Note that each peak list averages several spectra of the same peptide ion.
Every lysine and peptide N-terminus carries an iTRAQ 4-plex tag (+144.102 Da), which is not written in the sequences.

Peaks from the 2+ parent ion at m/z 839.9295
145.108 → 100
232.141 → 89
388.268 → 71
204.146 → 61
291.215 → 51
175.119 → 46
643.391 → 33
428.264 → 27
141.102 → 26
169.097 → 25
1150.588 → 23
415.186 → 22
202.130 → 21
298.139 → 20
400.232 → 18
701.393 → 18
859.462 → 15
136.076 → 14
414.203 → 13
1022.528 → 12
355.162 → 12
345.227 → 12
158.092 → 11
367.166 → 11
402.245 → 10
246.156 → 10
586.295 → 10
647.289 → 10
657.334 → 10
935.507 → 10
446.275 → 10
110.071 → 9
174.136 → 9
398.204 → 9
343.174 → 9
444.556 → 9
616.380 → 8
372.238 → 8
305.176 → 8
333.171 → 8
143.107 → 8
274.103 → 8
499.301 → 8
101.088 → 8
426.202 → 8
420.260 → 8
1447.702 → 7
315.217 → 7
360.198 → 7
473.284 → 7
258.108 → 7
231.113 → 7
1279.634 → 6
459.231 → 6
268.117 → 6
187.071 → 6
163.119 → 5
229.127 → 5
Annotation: 145.11 is cleaved tag; 232.14 is b1; 204.15 is a1; 175.12 is y1; 643.39 is y6; 1150.59 is y11; 298.14 is internal PAE; 400.23 is b3; 859.46 is y8; 136.08 is Imm-Y; 1022.53 is y9; 355.16 is internal PAEG; 158.09 is y1-NH3; 246.16 is y2; 586.30 is b5; 657.33 is b6; 343.17 is y3-NH3; 372.24 is a3; 274.10 is internal SEG; 426.20 is internal PAEGA; 360.20 is y3; 473.28 is y4; 258.11 is internal AEG; 1279.63 is y12; 229.13 is y2-NH3
Best match: SPAEGAYSEGLLNAR (secure, 99%)
PTMs: only the fixed ones
Calculated monoisotopic mass: 1677.8444 Da
Share of listed intensity explained: 54%

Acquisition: Organism(s): Arabidopsis thaliana. The peptide ions were fragmented by HCD.